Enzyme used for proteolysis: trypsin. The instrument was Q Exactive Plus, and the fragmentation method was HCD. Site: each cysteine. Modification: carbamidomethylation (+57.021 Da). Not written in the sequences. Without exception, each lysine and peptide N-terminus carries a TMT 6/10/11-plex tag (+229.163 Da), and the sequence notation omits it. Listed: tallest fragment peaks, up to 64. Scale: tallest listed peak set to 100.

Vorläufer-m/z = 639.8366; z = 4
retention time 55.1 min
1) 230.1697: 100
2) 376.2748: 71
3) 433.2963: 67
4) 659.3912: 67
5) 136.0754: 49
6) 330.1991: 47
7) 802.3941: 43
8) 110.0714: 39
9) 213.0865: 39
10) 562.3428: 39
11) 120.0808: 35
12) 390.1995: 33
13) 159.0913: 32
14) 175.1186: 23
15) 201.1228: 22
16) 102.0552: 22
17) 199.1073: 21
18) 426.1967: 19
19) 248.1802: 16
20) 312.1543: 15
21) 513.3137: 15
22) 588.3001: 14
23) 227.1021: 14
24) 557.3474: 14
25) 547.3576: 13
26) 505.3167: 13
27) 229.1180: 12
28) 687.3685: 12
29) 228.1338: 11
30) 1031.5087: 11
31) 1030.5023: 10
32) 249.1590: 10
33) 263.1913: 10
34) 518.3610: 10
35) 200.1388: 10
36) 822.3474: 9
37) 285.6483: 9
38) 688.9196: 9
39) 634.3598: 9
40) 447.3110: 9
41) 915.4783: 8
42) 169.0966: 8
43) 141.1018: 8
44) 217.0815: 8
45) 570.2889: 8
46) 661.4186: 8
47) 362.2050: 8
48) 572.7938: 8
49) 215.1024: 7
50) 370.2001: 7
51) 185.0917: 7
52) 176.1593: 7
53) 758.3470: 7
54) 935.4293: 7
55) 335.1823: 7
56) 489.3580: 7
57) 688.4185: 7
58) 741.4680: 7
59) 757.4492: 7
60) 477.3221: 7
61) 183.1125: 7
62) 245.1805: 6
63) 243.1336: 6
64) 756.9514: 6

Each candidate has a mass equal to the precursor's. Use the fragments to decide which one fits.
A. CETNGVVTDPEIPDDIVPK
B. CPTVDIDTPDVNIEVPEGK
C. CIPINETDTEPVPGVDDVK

Answer: B

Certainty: 99%
Peak assignments: 376.2748: y1+, 433.2963: y2+, 562.3428: y3+, 659.3912: y4+, 330.1991: y4++, 390.1995: b1+, 588.3001: b3+, 687.3685: b4+, 802.3941: b5+, 915.4783: b6+, 1030.5023: b7+, 570.2889: b3-H2O+, 362.2050: a1+, 312.1543: internal-PDV, 426.1967: internal-PDVN, 102.0552: Imm-E, 230.1697: cleaved tag, 1031.5087: b7+ 13C